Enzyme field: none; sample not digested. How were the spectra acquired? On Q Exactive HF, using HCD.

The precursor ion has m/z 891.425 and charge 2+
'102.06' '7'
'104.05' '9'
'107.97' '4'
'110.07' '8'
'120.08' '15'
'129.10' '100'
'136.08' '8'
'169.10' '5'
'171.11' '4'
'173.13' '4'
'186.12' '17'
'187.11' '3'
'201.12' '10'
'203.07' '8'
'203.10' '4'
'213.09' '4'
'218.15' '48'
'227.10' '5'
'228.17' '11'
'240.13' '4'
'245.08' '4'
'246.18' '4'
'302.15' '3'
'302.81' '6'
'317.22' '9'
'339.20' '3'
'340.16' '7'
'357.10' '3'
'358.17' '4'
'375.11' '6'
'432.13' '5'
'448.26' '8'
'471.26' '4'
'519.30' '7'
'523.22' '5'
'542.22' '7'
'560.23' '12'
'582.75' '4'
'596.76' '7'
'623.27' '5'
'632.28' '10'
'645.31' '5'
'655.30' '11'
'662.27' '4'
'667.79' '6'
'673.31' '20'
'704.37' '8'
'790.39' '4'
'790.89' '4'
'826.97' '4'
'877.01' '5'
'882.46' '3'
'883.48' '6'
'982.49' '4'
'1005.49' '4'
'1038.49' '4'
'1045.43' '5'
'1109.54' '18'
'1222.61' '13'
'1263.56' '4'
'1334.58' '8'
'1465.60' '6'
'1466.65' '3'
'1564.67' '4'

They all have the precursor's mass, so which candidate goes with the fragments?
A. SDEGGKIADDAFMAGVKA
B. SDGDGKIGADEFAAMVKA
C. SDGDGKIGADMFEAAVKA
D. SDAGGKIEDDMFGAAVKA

Option B: SDGDGKIGADEFAAMVKA. For the b and y ions, the match counts are 6 for A, 22 for B, 14 for C and 8 for D.

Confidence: very high, 99%
Peak identities: 102.06 -> imm. E, 104.05 -> imm. M, 120.08 -> imm. F, 171.11 -> int(IG), 186.12 -> int(GK), 201.12 -> y2-NH3, 203.07 -> b2, 218.15 -> y2, 228.17 -> int(VK), 245.08 -> int(DE), 302.15 -> int(AMV), 317.22 -> y3, 357.10 -> b4-H2O, 358.17 -> int(GDGK), 375.11 -> b4, 432.13 -> b5, 448.26 -> y4, 519.30 -> y5, 523.22 -> b11 2+, 542.22 -> b6-H2O, 560.23 -> b6, 596.76 -> b12 2+, 623.27 -> b13-H2O 2+, 632.28 -> b13 2+, 655.30 -> b7-H2O, 667.79 -> b14 2+, 673.31 -> b7, 704.37 -> y14 2+, 790.39 -> y16 2+, 790.89 -> y16 2+ isotope, 1045.43 -> b11, 1109.54 -> y11, 1222.61 -> y12, 1263.56 -> b13, 1334.58 -> b14, 1465.60 -> b15, 1564.67 -> b16